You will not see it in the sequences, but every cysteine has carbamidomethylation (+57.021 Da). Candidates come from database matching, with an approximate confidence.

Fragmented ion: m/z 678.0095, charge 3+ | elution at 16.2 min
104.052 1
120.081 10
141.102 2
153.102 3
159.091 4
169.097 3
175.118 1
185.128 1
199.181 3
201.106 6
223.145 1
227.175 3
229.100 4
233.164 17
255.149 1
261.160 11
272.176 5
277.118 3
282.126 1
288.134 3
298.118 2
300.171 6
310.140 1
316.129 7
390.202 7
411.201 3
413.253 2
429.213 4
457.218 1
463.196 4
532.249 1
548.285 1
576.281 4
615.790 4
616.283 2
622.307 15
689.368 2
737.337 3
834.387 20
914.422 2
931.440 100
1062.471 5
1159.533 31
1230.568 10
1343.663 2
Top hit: LFEWLIAPMPPDHFYR
Conf.: 0.99
Modified residues: none; Calculated monoisotopic mass: 2031.0077 Da; Share of listed intensity explained: 97%; Cleavages seen: 12 of 15; Measured neutral mass: 2031.007 Da; Residues the ladder does not order: L1-F2, H13-Y15
What each peak is: 104.05 = immonium M | 120.08 = immonium F | 141.10 = internal-AP-CO | 159.09 = immonium W | 169.10 = internal-AP | 175.12 = y_1 | 185.13 = internal-IA | 199.18 = internal-LI-CO | 201.11 = internal-PM-CO | 227.18 = internal-LI | 229.10 = internal-PM | 233.16 = a_2 | 261.16 = b_2 | 272.18 = internal-WL-CO | 277.12 = internal-FE | 288.13 = internal-EW-CO | 298.12 = internal-EW-H2O | 300.17 = internal-WL | 310.14 = internal-PPD | 316.13 = internal-EW | 390.20 = b_3 | 411.20 = internal-EWL-H2O | 413.25 = internal-WLI | 429.21 = internal-EWL | 457.22 = y_7-H2O^2+ | 463.20 = internal-FEW | 548.29 = a_4 | 576.28 = b_4 | 615.79 = y_10^2+ | 622.31 = y_4 | 689.37 = b_5 | 737.34 = y_5 | 834.39 = y_6 | 914.42 = y_7-NH3 | 931.44 = y_7 | 1062.47 = y_8 | 1159.53 = y_9 | 1230.57 = y_10 | 1343.66 = y_11

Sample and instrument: Recorded for this sample: material: cells. The enzyme used for digestion was trypsin. The data come from Orbitrap Fusion Lumos.